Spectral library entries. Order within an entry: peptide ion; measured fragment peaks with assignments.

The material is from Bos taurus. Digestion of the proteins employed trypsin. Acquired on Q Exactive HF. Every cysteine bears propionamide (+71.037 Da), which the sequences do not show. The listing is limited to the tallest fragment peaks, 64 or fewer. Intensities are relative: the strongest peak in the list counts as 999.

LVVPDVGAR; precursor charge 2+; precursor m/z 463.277
86.097 | 999 imm L/I
213.160 | 453 b2+
614.325 | 303 y6+
185.165 | 290 a2+
72.081 | 257 imm V
70.066 | 229 imm P
307.667 | 190 y6++
129.102 | 159
402.248 | 154 y4+
102.055 | 145
120.081 | 145
175.119 | 119 y1+
84.081 | 115
84.045 | 114
112.076 | 112
215.140 | 103
713.396 | 96 y7+
243.133 | 93
147.113 | 89
136.076 | 85
74.061 | 80
582.304 | 73
247.109 | 60
110.072 | 57
201.123 | 55
422.152 | 49
233.164 | 46
683.350 | 46
244.165 | 45
130.086 | 44
197.128 | 43 internal VP
133.086 | 43
213.086 | 43 internal PD
558.306 | 41
173.128 | 41
557.302 | 40
517.269 | 35 y5+
312.228 | 33 b3+
169.133 | 33 internal VP-CO
212.980 | 32
145.097 | 31
551.192 | 31
265.118 | 31
275.103 | 30
212.955 | 30
357.197 | 30 y7++
171.113 | 29
404.144 | 29
130.065 | 27
680.230 | 25
291.658 | 25
88.040 | 24 imm D
89.060 | 24
446.267 | 24
101.071 | 22
143.117 | 22
664.314 | 22
226.118 | 21
240.133 | 21
72.077 | 21
360.030 | 20
249.159 | 19
112.085 | 19 imm R-NH3
266.116 | 19
Est. probability: 0.99

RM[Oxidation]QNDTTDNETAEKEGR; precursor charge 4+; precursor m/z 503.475
704.310 | 999
485.248 | 706
574.760 | 690 y10++
199.181 | 608
494.269 | 566
584.809 | 535
625.285 | 503 y11++
470.746 | 498
175.120 | 458 y1+
147.113 | 452
517.247 | 425 y9++
641.783 | 423
209.104 | 386
232.141 | 374 y2+
661.273 | 367 b5+
646.318 | 365
790.406 | 363 y7+
689.354 | 355 y6+
486.235 | 339
304.160 | 334
246.156 | 332
190.083 | 319
471.235 | 294
489.276 | 293 y4+
493.761 | 290
301.114 | 285
1008.435 | 275
451.218 | 272 y8-H2O++
618.316 | 263 y5+
299.062 | 260
573.251 | 237
275.128 | 231
531.289 | 222
494.745 | 222
471.758 | 217
230.078 | 214
624.263 | 209
395.708 | 208 y7++
478.217 | 197
497.580 | 192
361.184 | 191 y3+
546.240 | 187 b4+
698.319 | 185 b6-CH4SO+
331.138 | 183 b5++
240.100 | 183
303.569 | 179
173.056 | 178
251.147 | 175
616.769 | 168 y11-NH3++
732.376 | 165
752.263 | 162
258.104 | 162
283.104 | 155
158.092 | 153 y1-NH3+
508.741 | 151 y9-NH3++
265.113 | 145 b4-NH3++
432.204 | 143 b3+
262.142 | 141
714.379 | 137
491.892 | 137
494.469 | 134
724.306 | 134 y13-H2O++
495.229 | 133
597.274 | 131 b5-CH4SO+
Est. probability: 0.99

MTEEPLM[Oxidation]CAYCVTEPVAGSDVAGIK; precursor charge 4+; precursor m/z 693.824
817.440 | 999 y9+
1013.556 | 787 y11+
272.176 | 750
746.402 | 634 y8+
903.481 | 606
600.333 | 538
761.399 | 356
1236.658 | 308
357.159 | 305
1256.491 | 297 b10+
1131.583 | 280
507.285 | 269 y11++
259.091 | 237
1243.650 | 233 y13+
317.218 | 231 y3+
244.164 | 226 y5++
904.464 | 225
491.179 | 220 b4+
848.361 | 209 b7+
916.496 | 207 y10+
197.128 | 204
274.121 | 202
201.123 | 199
255.149 | 195
701.319 | 192 b6+
565.912 | 189
424.677 | 180
881.428 | 176
1016.580 | 174
213.086 | 171
890.437 | 171
618.831 | 167
234.146 | 165
303.575 | 160
231.098 | 159
770.442 | 154
242.150 | 153 internal AGI
371.191 | 148
344.125 | 143 b3-H2O+
946.991 | 139
662.350 | 125
689.383 | 124 y7+
211.143 | 124
388.252 | 124 y4+
233.094 | 123 b2+
661.794 | 121
339.962 | 120
251.149 | 120
286.139 | 120 internal DVA
288.100 | 111
535.966 | 109
199.180 | 107
210.773 | 101
200.140 | 100
209.355 | 91
Est. probability: 0.99

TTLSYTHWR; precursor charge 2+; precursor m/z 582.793
86.097 | 999 imm L/I
120.081 | 714
215.138 | 436
129.102 | 367
849.400 | 343 y6+
84.045 | 218
102.055 | 213
130.086 | 202
175.119 | 201 y1+
84.081 | 177
110.071 | 175 imm H
212.969 | 173
185.092 | 167 b2-H2O+
962.482 | 161 y7+
197.128 | 161
203.102 | 160 b2+
136.076 | 155 imm Y
147.113 | 149
646.311 | 145
101.071 | 140
243.134 | 134
276.136 | 127
774.365 | 124
921.443 | 121
201.123 | 120
298.176 | 117 b3-H2O+
599.304 | 113 y4+
288.202 | 113
159.076 | 111
666.308 | 104
131.081 | 96
481.744 | 93 y7++
515.253 | 93
757.350 | 92
165.102 | 88
762.365 | 88 y5+
648.298 | 86
532.275 | 85 y8++
748.330 | 77
175.105 | 76 a2+
173.129 | 75
83.061 | 72
860.404 | 72
249.123 | 70
573.787 | 69 prec-H2O++
87.055 | 68
342.161 | 67
537.264 | 66
614.807 | 60
559.275 | 59
185.166 | 55
490.516 | 54
143.118 | 53
113.749 | 53
228.133 | 52
421.237 | 52
387.685 | 51
225.123 | 51
96.031 | 47
Est. probability: 0.99

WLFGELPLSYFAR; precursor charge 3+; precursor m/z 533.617
643.322 | 999 y5+
120.081 | 389 imm F
853.450 | 375 y7+
756.405 | 344 y6+
556.286 | 308 y4+
746.382 | 273 b6+
272.176 | 249 a2+
136.075 | 222 imm Y
633.301 | 210 b5+
300.167 | 190 b2+
157.133 | 187
183.148 | 183 internal LP-CO
175.119 | 172 y1+
303.575 | 170
185.128 | 168
334.139 | 165 internal FGE
719.373 | 162
427.735 | 155 y7++ M+1
701.360 | 155
143.118 | 155
427.231 | 153 y7++
393.224 | 151 y3+
159.091 | 148 imm W
201.123 | 140 internal LS
229.118 | 138
655.372 | 136
211.144 | 133 internal LP
718.392 | 133 a6+
247.111 | 131
301.185 | 129
448.221 | 127
549.268 | 126
316.169 | 122
298.178 | 108 internal PLS
757.398 | 106
187.071 | 106 internal GE
404.632 | 103
648.343 | 103
233.165 | 102
218.588 | 100
615.560 | 100
255.147 | 98
155.792 | 95
153.092 | 93
Est. probability: 0.99

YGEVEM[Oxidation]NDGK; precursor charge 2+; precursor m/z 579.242
136.076 | 999 imm Y
221.092 | 354 b2+
212.969 | 269
350.134 | 246 b3+
129.102 | 220 y1-H2O+
709.280 | 213 y6+
808.343 | 172 y7+
110.072 | 145
204.134 | 138 y2+
193.097 | 117 a2+
175.119 | 116
994.401 | 116 y9+
187.070 | 112 internal GE
433.201 | 110 y4+
102.055 | 109 imm E
84.081 | 108 imm K-NH3
82.384 | 92
147.112 | 91 y1+
427.258 | 87
123.959 | 84
375.806 | 83
251.148 | 83
256.407 | 80
303.567 | 78
208.716 | 77
Est. probability: 0.99